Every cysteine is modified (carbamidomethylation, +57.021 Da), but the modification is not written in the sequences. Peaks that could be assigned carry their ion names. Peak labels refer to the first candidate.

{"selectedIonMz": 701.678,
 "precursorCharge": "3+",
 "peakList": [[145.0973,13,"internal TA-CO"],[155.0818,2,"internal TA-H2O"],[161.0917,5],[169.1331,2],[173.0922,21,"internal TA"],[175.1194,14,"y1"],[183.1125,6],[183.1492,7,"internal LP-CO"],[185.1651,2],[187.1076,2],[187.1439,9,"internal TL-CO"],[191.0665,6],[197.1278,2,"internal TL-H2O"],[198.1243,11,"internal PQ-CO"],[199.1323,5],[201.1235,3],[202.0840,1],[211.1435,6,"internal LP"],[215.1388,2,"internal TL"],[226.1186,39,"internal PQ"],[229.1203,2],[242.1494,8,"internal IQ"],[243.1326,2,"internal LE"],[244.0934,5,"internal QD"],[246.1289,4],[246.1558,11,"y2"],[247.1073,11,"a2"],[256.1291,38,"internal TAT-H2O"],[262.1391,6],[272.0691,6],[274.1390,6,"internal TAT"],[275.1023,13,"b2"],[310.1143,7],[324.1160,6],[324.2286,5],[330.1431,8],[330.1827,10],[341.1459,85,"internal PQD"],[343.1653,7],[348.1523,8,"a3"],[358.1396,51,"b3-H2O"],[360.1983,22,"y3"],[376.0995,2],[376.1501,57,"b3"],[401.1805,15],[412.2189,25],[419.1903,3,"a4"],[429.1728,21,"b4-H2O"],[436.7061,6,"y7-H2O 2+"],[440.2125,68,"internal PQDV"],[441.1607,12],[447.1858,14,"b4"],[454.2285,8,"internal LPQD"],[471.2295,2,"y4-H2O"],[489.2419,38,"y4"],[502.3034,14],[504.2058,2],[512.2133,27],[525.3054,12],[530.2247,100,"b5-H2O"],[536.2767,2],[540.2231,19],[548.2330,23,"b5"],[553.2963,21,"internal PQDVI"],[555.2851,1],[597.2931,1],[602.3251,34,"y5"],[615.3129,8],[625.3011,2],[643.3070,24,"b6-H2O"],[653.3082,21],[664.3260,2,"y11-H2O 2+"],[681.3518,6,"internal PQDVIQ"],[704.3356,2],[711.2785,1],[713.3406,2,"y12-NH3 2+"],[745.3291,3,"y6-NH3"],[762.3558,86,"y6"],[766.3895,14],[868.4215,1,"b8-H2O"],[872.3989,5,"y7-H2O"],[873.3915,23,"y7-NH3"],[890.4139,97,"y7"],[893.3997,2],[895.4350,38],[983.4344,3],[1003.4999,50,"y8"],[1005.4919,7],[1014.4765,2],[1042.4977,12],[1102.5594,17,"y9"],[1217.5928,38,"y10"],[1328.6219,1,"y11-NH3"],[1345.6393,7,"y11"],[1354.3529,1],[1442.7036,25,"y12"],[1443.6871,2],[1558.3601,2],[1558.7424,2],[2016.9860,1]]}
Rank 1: (-17.03)-QYTATLPQDVIQCLENAR, probability 0.99
Molecular formula: C90H143N25O31S | Intensity explained: 77% | From protein: Pyridoxamine 5'-phosphate oxidase N-terminal domain-containing protein (BJF96_g6293, A0A2J8F081) | Protein's organism: Verticillium dahliae | Measured neutral mass: 2102.012 Da | Residues the ladder does not order: Q1-Y2

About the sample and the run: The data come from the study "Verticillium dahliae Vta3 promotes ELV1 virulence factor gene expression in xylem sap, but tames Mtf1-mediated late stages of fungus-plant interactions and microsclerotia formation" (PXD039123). Species sampled: Verticillium dahliae JR2. Sample details: strain: JR2; material: mycelium; medium: potato dextrose medium; time: 5 days growth; extract: GFP-Trap pull-down eluate. Protease for the digest: trypsin. Instrument | Q Exactive HF. The software merged each recognised isotope cluster into one peak at charge 1.